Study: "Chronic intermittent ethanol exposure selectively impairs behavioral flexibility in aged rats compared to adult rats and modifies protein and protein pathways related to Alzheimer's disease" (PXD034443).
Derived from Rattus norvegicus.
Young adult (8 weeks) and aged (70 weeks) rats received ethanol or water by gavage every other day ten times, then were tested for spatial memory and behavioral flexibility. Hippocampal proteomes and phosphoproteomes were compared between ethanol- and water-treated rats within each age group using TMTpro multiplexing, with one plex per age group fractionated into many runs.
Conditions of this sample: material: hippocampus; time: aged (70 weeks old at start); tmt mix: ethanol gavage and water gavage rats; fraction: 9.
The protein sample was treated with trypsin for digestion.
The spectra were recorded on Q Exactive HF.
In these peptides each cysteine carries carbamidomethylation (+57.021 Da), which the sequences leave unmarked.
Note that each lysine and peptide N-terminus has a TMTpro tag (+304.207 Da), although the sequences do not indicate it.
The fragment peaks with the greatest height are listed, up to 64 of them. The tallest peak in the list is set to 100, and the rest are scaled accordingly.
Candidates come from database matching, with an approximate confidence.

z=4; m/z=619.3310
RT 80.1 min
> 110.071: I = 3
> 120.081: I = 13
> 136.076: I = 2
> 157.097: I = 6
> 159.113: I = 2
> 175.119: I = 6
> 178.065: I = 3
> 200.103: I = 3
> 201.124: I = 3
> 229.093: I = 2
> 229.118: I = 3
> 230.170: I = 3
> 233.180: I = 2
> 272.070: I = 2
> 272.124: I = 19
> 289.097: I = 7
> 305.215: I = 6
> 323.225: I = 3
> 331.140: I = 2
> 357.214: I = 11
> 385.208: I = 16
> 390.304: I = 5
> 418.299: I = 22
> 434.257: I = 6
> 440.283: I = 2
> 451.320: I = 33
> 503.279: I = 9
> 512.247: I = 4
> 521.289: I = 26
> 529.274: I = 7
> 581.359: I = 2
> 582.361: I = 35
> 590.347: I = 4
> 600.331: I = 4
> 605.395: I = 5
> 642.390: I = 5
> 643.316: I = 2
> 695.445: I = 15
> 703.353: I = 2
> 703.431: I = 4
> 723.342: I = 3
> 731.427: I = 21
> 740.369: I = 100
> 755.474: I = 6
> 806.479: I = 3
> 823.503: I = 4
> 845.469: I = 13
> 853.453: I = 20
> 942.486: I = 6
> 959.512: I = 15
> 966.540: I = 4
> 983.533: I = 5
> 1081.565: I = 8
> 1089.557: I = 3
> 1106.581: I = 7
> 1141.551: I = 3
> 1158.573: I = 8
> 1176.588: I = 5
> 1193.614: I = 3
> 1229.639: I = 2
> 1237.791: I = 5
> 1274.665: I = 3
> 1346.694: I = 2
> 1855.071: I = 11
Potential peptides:
  ESPLNNFSVAQCQLMK [0.99]
Modified residues: only the fixed ones; Molecular formula: C95[13C]14H178N24[15N]4O32S2; Calculated mass: 2473.2954 Da; Error: -0.2 ppm; Intensity explained: 45%; Cleavages seen: 12 of 15; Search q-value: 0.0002; Neutral mass: 2473.295 Da; Residues whose order the peaks leave open: P3-L4, V9-Q11
Fragment ions: 120.081 [immonium F], 200.103 [int(AQ)], 229.093 [int(NN)], 289.097 [int(QC)], 305.215 [intact tag], 434.257 [b1], 451.320 [y1], 503.279 [b2-H2O], 521.289 [b2], 582.361 [y2], 590.347 [a3], 600.331 [b3-H2O], 695.445 [y3], 703.431 [a4], 731.427 [b4], 806.479 [y4-NH3], 823.503 [y4], 845.469 [b5], 942.486 [b6-NH3], 959.512 [b6], 983.533 [y5], 1089.557 [b7-NH3], 1106.581 [b7], 1176.588 [b8-NH3], 1193.614 [b8], 1274.665 [b9-H2O], 1346.694 [b10-NH3]